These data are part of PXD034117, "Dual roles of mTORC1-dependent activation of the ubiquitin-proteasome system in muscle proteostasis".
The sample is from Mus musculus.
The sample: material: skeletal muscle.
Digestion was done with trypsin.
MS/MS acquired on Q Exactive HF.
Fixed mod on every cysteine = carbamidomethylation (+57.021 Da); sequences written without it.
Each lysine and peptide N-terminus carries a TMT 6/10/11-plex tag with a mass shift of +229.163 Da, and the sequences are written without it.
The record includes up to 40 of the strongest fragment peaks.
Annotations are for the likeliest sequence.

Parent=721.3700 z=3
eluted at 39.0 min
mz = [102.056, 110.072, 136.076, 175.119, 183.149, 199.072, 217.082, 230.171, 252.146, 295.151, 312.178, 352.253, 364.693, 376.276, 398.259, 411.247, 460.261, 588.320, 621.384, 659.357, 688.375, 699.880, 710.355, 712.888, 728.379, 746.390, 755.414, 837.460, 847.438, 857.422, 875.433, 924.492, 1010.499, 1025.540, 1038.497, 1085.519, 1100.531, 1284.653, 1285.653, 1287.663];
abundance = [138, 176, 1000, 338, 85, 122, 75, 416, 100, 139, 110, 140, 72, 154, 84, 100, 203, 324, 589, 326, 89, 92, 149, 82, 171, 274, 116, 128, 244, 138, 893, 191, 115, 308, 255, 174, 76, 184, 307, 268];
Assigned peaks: y1 +R (175.12), y2 +H (312.18), y3 +V (411.25), y5 +PI (621.38), y7 +SE (837.46), y8 +S (924.49), y9 +T (1025.54), y11 +YV (1287.66), b2 +TE (460.26), b3 +Q (588.32), b4 +A (659.36), b5 +S (746.39), b6 +E (875.43), b7 +Y (1038.50), y2-NH3 (295.15), b5-H2O (728.38), b6-H2O (857.42), a6 (847.44), a7 (1010.50), internal SE-H2O (199.07), internal SE (217.08), imm E (102.06), imm H (110.07), imm Y (136.08), whole tag (230.17)
Best match: TEQASEYVTSSEPIVHR (99%)
Mods: only the fixed ones
Formula: C90[13C]4H149N24[15N]O33
Calculated monoisotopic mass: 2161.0854 Da
Error: +1.3 ppm
Matched intensity: 79%
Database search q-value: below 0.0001
Protein: Cardiomyopathy-associated protein 5 (Cmya5, Q70KF4)
Residues: 466-482
Organism: Mus musculus
Measured neutral mass: 2161.088 Da
Order taken from the database: T1-E2, S11-E12, P13-I14